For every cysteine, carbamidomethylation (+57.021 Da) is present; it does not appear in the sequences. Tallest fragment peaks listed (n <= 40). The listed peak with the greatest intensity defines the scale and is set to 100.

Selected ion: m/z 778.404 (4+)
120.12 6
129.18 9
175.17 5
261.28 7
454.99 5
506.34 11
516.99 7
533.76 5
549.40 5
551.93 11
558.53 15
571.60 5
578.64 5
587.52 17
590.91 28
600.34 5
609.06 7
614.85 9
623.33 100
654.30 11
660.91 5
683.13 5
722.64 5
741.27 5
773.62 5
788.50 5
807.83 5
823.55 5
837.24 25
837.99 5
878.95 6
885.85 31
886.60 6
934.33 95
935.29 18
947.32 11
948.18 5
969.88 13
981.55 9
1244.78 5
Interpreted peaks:
- Imm-F, 120.12
- y1, 175.17
- y4, 506.34
- b10^2, 551.93
- y14^3, 558.53
- b11^2, 587.52
- y15^3, 590.91
- b16-H2O^2, 807.83
- y14^2, 837.24
- y15^2, 885.85
- y16^2 or b8, 934.33
- y17^2, 969.88
- b12, 1244.78
Interpretation: KFFPNNEGPAAAPPPPREPQSIFDAIFR (90%)
Monoisotopic mass: 3109.5774 Da | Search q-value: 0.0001 | Protein: DUF2155 domain-containing protein (BK022_17145, A0A1S1P394) | Position in protein: 192-219 | Order not shown by the fragments: K1-A10, P15-D24, A25-F27

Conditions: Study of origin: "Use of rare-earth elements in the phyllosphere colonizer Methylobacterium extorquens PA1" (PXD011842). The sample was sourced from Methylorubrum extorquens PA1. Recorded for this sample: strain: PA1; material: bacterial cells. The protein sample was treated with trypsin for digestion. Spectra were recorded on Orbitrap Fusion using HCD fragmentation. Fragment m/z values are accurate only to about 0.5.